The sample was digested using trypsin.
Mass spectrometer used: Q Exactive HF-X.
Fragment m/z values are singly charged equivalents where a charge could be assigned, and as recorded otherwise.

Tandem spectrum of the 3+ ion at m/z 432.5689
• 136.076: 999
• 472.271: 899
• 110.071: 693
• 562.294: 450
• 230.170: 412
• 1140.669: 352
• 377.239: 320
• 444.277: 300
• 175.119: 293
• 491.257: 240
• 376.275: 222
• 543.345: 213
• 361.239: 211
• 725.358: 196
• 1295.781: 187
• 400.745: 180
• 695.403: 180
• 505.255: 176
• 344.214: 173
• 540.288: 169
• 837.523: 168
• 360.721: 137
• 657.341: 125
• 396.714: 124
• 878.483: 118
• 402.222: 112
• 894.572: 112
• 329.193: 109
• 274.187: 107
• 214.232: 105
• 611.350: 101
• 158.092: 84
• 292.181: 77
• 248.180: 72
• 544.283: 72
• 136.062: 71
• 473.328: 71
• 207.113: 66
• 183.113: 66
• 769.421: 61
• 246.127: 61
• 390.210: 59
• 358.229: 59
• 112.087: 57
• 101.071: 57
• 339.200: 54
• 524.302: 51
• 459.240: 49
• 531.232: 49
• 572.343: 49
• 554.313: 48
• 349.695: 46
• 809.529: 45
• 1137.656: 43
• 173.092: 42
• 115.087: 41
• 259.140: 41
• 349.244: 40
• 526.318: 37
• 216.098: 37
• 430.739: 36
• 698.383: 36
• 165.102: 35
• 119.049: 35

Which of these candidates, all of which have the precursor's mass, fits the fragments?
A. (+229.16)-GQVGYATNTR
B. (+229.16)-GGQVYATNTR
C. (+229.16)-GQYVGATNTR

(+229.16)-GGQVYATNTR, choice B. Matched b and y ions per candidate: 6 for A, 8 for B and 5 for C.

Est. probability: 99%
Ion assignments: 175.119 y1, 390.210 y3, 491.257 y4, 562.294 y5, 725.358 y6, 505.255 y9²⁺, 344.214 b2, 472.271 b3, 158.092 y1-NH3, 259.140 y2-NH3, 544.283 y5-H2O, 554.313 b4-NH3, 444.277 a3, 173.092 int AT, 216.098 int TN, 101.071 Imm-Q, 112.087 Imm-R-NH3, 136.076 Imm-Y, 230.170 tag ion